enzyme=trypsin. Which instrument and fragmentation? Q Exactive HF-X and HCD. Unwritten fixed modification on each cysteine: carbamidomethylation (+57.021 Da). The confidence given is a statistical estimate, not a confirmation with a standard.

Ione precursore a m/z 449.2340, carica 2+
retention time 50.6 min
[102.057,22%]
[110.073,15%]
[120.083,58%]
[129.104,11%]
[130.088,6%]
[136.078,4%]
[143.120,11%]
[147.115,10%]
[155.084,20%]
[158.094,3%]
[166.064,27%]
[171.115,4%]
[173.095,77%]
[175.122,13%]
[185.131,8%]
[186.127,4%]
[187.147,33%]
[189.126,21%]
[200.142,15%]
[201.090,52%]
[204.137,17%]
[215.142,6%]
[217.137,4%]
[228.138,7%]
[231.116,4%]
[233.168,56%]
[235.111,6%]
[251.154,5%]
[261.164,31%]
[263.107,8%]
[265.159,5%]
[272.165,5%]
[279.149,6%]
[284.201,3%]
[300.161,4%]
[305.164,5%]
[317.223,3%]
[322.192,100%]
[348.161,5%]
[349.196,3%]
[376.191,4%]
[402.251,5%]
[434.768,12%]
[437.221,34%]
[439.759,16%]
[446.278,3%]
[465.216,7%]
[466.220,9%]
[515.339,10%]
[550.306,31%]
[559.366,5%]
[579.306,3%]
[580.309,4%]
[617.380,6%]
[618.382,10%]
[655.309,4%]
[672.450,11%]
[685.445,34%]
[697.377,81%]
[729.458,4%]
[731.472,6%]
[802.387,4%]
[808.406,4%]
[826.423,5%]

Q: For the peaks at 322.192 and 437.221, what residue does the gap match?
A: Gap 115.029: aspartate (D), residue mass 115.027.

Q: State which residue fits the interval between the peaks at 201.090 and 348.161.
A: For a gap of 147.071, the match is phenylalanine (F), with residue mass 147.068.

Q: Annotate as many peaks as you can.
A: {"y1 +R": 175.122, "y2 +F": 322.192, "y3 +D": 437.221, "y4 +L": 550.306, "y5 +F": 697.377, "y5++": 349.196, "y6 +E": 826.423, "b2 +AE": 201.090, "b3 +F": 348.161, "y1-NH3": 158.094, "y2-NH3": 305.164, "y6-H2O": 808.406, "a2": 173.095, "FL-CO internal": 233.168, "DF-CO internal": 235.111, "FL internal": 261.164, "DF internal": 263.107, "FLD internal": 376.191, "Imm-E": 102.057, "Imm-F": 120.083}

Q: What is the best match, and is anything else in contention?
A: AEFLDFR (almost certain, 99%)

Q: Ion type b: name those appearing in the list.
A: b2 and b3.